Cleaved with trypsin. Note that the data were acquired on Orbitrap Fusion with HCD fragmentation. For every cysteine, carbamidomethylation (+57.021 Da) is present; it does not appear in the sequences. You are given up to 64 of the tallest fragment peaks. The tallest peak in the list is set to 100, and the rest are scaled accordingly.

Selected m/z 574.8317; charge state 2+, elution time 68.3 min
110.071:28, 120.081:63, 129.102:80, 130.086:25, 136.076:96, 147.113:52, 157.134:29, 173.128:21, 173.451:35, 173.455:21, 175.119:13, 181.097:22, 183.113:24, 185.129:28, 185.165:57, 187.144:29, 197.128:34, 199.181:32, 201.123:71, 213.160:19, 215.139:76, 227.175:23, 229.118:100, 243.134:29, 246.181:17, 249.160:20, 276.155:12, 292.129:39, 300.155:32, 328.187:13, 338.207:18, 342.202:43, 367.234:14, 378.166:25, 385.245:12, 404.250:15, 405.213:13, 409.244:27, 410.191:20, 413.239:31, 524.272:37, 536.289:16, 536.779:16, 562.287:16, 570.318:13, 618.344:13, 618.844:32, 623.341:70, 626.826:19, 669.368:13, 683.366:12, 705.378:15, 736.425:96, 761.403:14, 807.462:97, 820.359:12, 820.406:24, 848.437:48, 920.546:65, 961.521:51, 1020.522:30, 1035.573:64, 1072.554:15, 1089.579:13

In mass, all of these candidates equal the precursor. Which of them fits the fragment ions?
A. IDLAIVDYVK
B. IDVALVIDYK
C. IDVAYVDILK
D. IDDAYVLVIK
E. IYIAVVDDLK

Choose A, IDLAIVDYVK.

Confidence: high, 99%
Peak labels: 129.102 -> y(1)-H2O | 130.086 -> y(1)-NH3 | 136.076 -> immonium Y | 147.113 -> y(1) | 157.134 -> internal LA-CO | 185.129 -> internal LA | 185.165 -> internal IV-CO | 201.123 -> a(2) | 213.160 -> internal IV | 229.118 -> b(2) | 246.181 -> y(2) | 300.155 -> internal DLA | 328.187 -> internal IVD | 342.202 -> b(3) | 378.166 -> internal VDY | 385.245 -> a(4) | 409.244 -> y(3) | 413.239 -> b(4) | 524.272 -> y(4) | 623.341 -> y(5) | 736.425 -> y(6) | 807.462 -> y(7) | 920.546 -> y(8) | 1035.573 -> y(9)
Likely co-fragmented peptide: ELLLYQLSDELKEK [z=3] - 243.134 -> b(2) | 276.155 -> y(2) | 404.250 -> y(3) | 761.403 -> y(6) | 848.437 -> y(7) | 961.521 -> y(8) | 1089.579 -> y(9)